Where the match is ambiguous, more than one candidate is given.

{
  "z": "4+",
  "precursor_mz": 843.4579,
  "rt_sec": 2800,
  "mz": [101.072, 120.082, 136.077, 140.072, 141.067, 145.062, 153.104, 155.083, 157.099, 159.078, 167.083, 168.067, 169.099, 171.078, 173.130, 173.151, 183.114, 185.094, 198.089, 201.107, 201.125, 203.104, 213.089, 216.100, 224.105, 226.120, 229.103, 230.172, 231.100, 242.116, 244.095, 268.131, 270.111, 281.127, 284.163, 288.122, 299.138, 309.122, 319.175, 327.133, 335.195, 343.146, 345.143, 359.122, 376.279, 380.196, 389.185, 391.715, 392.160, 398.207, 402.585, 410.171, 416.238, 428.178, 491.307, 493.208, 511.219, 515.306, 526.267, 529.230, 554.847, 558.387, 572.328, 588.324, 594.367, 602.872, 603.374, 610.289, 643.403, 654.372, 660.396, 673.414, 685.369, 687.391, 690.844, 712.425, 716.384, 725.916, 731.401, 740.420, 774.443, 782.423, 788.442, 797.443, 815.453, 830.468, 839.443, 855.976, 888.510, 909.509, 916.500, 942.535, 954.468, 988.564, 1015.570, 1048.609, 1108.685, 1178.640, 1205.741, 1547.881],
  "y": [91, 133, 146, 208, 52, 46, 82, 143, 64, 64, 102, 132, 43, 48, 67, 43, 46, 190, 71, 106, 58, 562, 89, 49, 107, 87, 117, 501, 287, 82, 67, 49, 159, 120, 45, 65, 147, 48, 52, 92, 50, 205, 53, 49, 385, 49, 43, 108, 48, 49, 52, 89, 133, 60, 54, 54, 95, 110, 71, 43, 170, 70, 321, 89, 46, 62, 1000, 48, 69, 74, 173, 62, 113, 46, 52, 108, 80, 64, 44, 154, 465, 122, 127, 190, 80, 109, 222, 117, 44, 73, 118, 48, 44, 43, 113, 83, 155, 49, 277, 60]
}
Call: TEGGTTVTVK[+229.1629]DDQVYPMNPPK[+229.1629]YDK[+229.1629]
Est. probability: 99%
Modifications: a TMT 6/10/11-plex tag on K10, a TMT 6/10/11-plex tag on K21 and a TMT 6/10/11-plex tag on K24; Elemental formula: C141[13C]12H243N32[15N]3O47S; Bonds covered: 12 of 23; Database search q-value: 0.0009; Source protein: Myosin-1 (Myh1, Q5SX40); Location: 64-87; Precursor neutral mass: 3369.802 Da; Residues the ladder does not order: T1-E2, T5-V14, P20-K21
What each peak is:
y6(2+)	603.37
a2	203.10
cleaved tag	230.17
y9(2+)	774.44
y1	376.28
b2	231.10
y6	1205.74
internal PMN	343.15
y7(2+)	660.40
y5(2+)	554.85
b3-18	270.11
y5	1108.69
Y immonium	136.08
y10(2+)	855.98
internal PPK[+229.1629]YD	830.47
b4-18	327.13
Q immonium	101.07
internal K[+229.1629]DD	588.32
b2-18	213.09
internal K[+229.1629]DDQ	716.38
y3	654.37
internal GGT-18	198.09
internal TVK[+229.1629]	558.39
internal EGG	244.10
b3	288.12
y8(2+)	725.92
internal TVK[+229.1629]D	673.41
y9	1547.88
b5-18	428.18
y2	491.31
b4	345.14
y3-17(2+)	319.18
y6(3+)	402.59
internal GGT	216.10
internal DDQ	359.12
y6-18(2+)	594.37
internal VK[+229.1629]DD	687.39
b6-18	529.23

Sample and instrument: Topical application of a cactus (Notocactus ottonis) cell extract, minoxidil (positive control) or vehicle was tested for hair growth in mice. Back skin was sampled at 1, 2 and 3 weeks for TMT-based proteomics. Recorded for this sample: organism: Mus musculus; material: skin; treatment: vehicle (propylene glycol, ethanol, water); time: 1 week; fraction: 4. Proteolytic enzyme: trypsin. The measurements used Q Exactive as the mass spectrometer and HCD for fragmentation.